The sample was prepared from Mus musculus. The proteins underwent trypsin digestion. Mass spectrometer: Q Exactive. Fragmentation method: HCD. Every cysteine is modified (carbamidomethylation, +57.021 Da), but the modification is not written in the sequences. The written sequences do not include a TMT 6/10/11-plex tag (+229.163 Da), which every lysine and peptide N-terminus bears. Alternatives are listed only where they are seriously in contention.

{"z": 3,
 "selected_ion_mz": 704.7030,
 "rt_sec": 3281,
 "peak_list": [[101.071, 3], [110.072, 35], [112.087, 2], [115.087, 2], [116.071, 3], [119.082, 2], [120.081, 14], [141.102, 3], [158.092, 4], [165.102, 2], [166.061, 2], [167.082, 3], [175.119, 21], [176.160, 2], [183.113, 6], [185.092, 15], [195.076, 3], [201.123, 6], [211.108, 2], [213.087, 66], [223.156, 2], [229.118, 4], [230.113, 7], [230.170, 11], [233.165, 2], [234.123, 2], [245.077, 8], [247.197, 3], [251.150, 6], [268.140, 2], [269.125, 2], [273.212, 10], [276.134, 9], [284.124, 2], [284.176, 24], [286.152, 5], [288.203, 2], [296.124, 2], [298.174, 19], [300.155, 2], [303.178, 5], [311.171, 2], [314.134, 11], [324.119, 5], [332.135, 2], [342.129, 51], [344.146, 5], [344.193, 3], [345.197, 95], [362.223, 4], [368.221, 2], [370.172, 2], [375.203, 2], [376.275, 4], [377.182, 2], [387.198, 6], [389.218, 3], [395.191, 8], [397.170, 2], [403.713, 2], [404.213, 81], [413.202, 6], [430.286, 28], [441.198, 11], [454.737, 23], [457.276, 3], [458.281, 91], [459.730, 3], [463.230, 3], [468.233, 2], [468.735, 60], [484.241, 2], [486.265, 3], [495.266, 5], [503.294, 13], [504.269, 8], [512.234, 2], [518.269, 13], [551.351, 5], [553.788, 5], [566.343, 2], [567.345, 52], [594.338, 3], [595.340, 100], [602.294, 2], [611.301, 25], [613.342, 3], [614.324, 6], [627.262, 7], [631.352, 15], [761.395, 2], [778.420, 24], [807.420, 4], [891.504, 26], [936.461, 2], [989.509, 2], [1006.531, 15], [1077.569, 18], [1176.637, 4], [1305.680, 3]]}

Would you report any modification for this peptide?
No, nothing to report.

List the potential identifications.
DLHPDEVADLFQVTQR [0.99]

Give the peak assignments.
175.12 y1 +R
303.18 y2 +Q
503.29 y4 +VT
631.35 y5 +Q
778.42 y6 +F
891.50 y7 +L
1006.53 y8 +D
1077.57 y9 +A
1176.64 y10 +V
1305.68 y11 +E
345.20 b1 +D
458.28 b2 +L
595.34 b3 +H
298.17 b3 2+
807.42 b5 +PD
404.21 b5 2+
936.46 b6 +E
468.74 b6 2+
518.27 b7 2+ +V
553.79 b8 2+ +A
611.30 b9 2+ +D
158.09 y1-NH3
286.15 y2-NH3
387.20 y3-NH3
486.27 y4-NH3
613.34 y5-H2O
614.32 y5-NH3
761.40 y6-NH3
989.51 y8-NH3
459.73 b6-H2O 2+
602.29 b9-H2O 2+
430.29 a2
567.35 a3
183.11 int VT-H2O
185.09 int PD-CO
201.12 int VT
211.11 int EV-H2O
213.09 int PD
223.16 int LH-CO
229.12 int EV
230.11 int TQ
245.08 int DE
251.15 int LH
276.13 int FQ
300.16 int EVA
324.12 int PDE-H2O
342.13 int PDE
344.15 int DEV
375.20 int FQV
389.22 int LFQ
441.20 int PDEV
463.23 int LHPD
512.23 int PDEVA
627.26 int PDEVAD
101.07 imm Q
110.07 imm H
112.09 imm R-NH3
120.08 imm F
230.17 whole tag

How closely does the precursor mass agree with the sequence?
The deviation from the calculated m/z of 704.7023 is +1.0 ppm.

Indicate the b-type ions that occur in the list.
b1, b2, b3, b5, b6, b7, b8 and b9.

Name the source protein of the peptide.
Bis(5'-adenosyl)-triphosphatase (Fhit, O89106), residues 49 to 64.